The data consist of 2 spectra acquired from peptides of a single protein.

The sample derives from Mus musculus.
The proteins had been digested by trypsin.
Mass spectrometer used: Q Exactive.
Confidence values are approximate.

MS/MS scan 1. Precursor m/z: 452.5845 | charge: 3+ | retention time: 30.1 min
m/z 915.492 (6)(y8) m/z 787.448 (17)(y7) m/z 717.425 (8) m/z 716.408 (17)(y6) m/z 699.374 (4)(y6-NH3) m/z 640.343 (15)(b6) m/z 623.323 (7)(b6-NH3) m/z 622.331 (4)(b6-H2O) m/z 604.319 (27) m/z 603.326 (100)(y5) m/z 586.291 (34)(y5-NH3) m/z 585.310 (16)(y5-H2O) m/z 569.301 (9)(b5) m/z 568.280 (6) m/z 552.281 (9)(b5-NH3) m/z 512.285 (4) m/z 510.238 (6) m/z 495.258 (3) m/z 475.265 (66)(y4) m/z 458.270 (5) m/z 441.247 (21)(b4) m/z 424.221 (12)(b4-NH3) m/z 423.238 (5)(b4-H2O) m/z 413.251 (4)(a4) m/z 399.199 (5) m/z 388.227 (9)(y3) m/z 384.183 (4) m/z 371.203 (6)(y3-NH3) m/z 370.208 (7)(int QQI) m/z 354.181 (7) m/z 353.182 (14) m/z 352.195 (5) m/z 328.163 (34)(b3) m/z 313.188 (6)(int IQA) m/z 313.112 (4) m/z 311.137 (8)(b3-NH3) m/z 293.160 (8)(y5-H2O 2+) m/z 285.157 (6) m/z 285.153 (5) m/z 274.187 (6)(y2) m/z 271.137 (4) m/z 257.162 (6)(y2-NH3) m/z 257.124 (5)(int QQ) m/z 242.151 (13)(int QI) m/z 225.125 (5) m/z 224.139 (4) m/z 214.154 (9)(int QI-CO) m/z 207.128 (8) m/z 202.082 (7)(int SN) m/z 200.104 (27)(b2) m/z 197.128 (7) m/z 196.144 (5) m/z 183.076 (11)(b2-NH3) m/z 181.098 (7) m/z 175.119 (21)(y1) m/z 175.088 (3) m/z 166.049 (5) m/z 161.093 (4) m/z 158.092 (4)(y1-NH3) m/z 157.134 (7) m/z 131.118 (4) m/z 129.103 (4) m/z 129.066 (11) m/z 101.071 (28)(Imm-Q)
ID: AQQIQALQSNVR (confident)

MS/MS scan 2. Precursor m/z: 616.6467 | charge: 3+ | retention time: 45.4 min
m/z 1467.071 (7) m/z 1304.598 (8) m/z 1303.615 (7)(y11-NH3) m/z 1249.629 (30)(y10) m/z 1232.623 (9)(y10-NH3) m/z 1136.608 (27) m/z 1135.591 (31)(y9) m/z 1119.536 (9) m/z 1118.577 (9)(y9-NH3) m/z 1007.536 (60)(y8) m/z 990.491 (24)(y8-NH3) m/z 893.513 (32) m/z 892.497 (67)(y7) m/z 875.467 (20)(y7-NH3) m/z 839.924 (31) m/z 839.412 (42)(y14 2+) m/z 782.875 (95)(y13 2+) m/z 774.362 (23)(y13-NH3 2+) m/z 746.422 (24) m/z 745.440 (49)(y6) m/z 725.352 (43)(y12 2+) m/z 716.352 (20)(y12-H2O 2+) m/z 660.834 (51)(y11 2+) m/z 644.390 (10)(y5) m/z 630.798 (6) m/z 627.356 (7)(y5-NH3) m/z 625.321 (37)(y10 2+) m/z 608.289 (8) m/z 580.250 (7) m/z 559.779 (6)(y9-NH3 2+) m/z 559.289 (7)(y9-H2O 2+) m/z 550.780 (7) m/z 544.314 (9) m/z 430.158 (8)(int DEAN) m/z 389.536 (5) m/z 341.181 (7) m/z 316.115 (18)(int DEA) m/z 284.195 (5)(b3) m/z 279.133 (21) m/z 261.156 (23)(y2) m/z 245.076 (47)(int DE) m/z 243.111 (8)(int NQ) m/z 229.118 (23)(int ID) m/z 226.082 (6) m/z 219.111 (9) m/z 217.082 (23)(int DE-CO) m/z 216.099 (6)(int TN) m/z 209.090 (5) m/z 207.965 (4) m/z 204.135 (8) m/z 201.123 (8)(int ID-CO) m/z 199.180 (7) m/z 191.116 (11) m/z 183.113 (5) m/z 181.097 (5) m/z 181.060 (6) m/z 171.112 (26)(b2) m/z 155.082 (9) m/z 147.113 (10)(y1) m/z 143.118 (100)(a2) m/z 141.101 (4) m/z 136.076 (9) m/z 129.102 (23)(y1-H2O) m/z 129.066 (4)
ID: GLIDEANQDFTNRINK (confident)

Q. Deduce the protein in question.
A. Fibrinogen alpha chain (Fga, E9PV24).

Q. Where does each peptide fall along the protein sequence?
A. GLIDEANQDFTNRINK (73-88), AQQIQALQSNVR (150-161).

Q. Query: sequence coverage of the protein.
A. In residues: 28 of 789, or 4%.